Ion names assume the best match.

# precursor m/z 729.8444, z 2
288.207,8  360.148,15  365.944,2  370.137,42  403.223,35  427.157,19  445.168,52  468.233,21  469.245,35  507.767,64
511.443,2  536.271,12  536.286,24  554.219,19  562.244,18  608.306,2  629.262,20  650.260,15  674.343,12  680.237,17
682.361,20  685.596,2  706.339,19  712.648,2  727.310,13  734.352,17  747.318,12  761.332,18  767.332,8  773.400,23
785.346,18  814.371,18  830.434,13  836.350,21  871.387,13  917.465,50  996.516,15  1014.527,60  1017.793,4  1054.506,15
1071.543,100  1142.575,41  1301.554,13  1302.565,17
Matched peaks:
| m/z | ion |
|---|---|
| 288.207 | y(2) |
| 370.137 | b(5)-H2O |
| 403.223 | y(3) |
| 427.157 | b(6)-H2O |
| 445.168 | b(6) |
| 507.767 | y(10)++ |
| 536.271 | y(11)++ |
| 629.262 | b(8) |
| 674.343 | y(6) |
| 767.332 | b(10)-H2O |
| 773.400 | y(7) |
| 785.346 | b(10) |
| 830.434 | y(8) |
| 917.465 | y(9) |
| 996.516 | y(10)-H2O |
| 1014.527 | y(10) |
| 1054.506 | y(11)-NH3 |
| 1071.543 | y(11) |
| 1142.575 | y(12) |
Likeliest peptide: GGDSAGPSGVGDVDLR
Posterior probability: 99%
Modifications: none; Molecular formula: C58H95N19O25; Calculated mass: 1457.6746 Da; Error: -0.3 ppm; Intensity explained: 63%; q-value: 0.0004; Order not shown by the fragments: G1-S4, G11-V13, L15-R16

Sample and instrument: Material from Chlamydomonas reinhardtii was analysed. The study asks how mitochondrial complex I, including the ferredoxin bridge and carbonic anhydrase domain, is assembled in Chlamydomonas reinhardtii, focusing on the assembly factor NDUFAF3. Mitochondria from a strain with C-terminally 3xFLAG-tagged NDUFAF3 were used for anti-FLAG immunoprecipitations, compared with wild-type mitochondria. Protein G immunoprecipitations with or without TYKY antibodies were also run, and interacting proteins were identified by mass spectrometry. Sample details: material: purified mitochondria; extract: immunoprecipitation eluate. The proteins had been digested by trypsin. The instrument in this experiment was Q Exactive.